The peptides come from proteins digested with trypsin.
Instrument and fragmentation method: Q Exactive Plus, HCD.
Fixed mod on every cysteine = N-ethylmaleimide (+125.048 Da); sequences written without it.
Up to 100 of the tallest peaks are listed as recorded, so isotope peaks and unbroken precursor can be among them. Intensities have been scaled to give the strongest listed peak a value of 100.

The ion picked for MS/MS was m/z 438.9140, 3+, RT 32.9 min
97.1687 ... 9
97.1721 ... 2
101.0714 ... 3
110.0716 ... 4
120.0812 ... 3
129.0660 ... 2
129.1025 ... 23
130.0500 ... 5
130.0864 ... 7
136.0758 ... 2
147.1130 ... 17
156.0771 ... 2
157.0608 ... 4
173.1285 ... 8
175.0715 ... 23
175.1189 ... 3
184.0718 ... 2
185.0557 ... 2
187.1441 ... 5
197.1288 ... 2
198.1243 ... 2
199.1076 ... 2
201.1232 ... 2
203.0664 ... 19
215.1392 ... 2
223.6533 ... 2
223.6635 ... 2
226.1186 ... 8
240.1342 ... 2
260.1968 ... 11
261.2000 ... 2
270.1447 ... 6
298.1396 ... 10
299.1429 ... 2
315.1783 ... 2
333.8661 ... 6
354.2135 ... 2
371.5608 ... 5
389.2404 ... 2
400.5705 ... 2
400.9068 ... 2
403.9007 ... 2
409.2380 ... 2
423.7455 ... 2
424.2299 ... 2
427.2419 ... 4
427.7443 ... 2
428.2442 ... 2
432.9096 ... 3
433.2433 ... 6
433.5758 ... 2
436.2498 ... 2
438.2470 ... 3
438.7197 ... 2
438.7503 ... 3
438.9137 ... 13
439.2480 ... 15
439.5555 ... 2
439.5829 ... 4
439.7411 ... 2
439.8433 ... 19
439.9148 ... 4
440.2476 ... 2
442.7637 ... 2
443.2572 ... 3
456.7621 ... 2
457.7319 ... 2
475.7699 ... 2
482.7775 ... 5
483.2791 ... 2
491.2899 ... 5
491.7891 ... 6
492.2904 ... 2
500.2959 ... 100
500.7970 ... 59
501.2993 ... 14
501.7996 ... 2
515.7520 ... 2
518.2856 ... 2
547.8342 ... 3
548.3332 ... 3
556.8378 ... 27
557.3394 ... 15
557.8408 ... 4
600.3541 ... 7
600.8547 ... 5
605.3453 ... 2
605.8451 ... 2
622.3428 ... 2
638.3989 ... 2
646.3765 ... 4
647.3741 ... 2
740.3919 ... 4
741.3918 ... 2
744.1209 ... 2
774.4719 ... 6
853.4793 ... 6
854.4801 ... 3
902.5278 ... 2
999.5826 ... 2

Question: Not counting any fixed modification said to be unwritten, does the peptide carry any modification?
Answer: Nope.

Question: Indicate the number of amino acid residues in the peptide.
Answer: It contains 11 residues.

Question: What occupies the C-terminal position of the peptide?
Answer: The residue is lysine (K).

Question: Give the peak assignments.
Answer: immonium Q = 101.0714 | y1-H2O = 129.1025 | y1-NH3 = 130.0864 | y1 = 147.1130 | internal-SL-CO = 173.1285 | a2 = 175.0715 | b2-H2O = 185.0557 | internal-PQ-CO = 198.1243 | internal-SL = 201.1232 | b2 = 203.0664 | internal-PQ = 226.1186 | y2 = 260.1968 | y2 M+1 = 261.2000 | b3-H2O = 298.1396 | b3-H2O M+1 = 299.1429 | y5-NH3++ = 315.1783 | y8+++ = 333.8661 | internal-PQK = 354.2135 | y9+++ = 371.5608 | y3 = 389.2404 | y10+++ = 400.5705 | y10+++ M+1 = 400.9068 | parent-H2O+++ = 432.9096 | parent-NH3+++ = 433.2433 | parent-NH3+++ M+1 = 433.5758 | parent+++ = 438.9137 | parent+++ M+1 = 439.2480 | parent+++ M+2 = 439.5829 | parent+++ M+3 = 439.9148 | y7-H2O++ = 442.7637 | y7-NH3++ = 443.2572 | y8-H2O++ = 491.2899 | y8-H2O++ M+1 = 491.7891 | y8-H2O++ M+2 = 492.2904 | y8++ = 500.2959 | y8++ M+1 = 500.7970 | y8++ M+2 = 501.2993 | y8++ M+3 = 501.7996 | y4 = 518.2856 | y9-H2O++ = 547.8342 | y9-H2O++ M+1 = 548.3332 | y9++ = 556.8378 | y9++ M+1 = 557.3394 | y9++ M+2 = 557.8408 | y10++ = 600.3541 | y10++ M+1 = 600.8547 | y5 = 646.3765 | y5 M+1 = 647.3741 | internal-PQKKEE = 740.3919 | internal-PQKKEE M+1 = 741.3918 | y6 = 774.4719 | y7 = 902.5278 | y8 = 999.5826

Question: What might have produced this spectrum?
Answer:
- DSLPQKKEELK, 99%